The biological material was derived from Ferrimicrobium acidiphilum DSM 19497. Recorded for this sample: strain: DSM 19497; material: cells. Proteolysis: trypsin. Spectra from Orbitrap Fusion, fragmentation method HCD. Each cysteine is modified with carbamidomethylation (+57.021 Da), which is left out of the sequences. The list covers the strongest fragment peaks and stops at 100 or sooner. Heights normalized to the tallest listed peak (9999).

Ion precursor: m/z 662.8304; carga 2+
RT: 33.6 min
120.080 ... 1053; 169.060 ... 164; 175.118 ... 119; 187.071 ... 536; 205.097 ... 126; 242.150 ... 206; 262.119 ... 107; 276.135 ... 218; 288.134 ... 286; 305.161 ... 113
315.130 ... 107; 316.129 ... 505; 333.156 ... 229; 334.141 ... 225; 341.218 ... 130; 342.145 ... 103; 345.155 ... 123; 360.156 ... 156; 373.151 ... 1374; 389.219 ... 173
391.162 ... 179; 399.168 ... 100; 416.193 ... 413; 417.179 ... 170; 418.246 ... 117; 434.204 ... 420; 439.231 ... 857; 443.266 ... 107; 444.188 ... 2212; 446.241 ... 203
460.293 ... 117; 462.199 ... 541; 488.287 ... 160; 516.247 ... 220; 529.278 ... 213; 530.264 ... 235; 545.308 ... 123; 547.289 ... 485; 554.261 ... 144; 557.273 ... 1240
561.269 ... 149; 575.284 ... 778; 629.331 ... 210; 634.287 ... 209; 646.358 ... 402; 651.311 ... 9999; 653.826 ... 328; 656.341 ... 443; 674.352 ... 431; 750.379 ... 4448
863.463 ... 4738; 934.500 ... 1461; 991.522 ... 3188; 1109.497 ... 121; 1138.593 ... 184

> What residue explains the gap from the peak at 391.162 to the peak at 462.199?
Taking the difference yields 71.037, in agreement with alanine (A), residue mass 71.037.

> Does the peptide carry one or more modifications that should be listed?
No modifications to list.

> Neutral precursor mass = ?
Using (m/z − 1.00728) × 2, the mass is 1323.646 Da.

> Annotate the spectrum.
175.118 y(1) +R | 439.231 y(3) +TY | 554.261 y(4) +D | 651.311 y(5) +P | 750.379 y(6) +V | 863.463 y(7) +L | 934.500 y(8) +A | 991.522 y(9) +G | 1138.593 y(10) +F | 187.071 b(2) +EG | 334.141 b(3) +F | 391.162 b(4) +G | 462.199 b(5) +A | 575.284 b(6) +L | 674.352 b(7) +V | 634.287 y(5)-NH3 | 169.060 b(2)-H2O | 316.129 b(3)-H2O | 373.151 b(4)-H2O | 444.188 b(5)-H2O | 557.273 b(6)-H2O | 656.341 b(7)-H2O | 434.204 a(5) | 547.289 a(6) | 646.358 a(7) | 653.826 precursor-H2O²⁺ | 205.097 GF internal | 242.150 GAL internal | 262.119 GFG internal | 276.135 FGA internal | 333.156 GFGA internal | 341.218 GALV internal | 389.219 FGAL internal | 120.080 immonium F

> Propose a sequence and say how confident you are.
EGFGALVPDTYR, 99%

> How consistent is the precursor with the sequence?
m/z calculated: 662.8302. Resulting error: +0.2 ppm.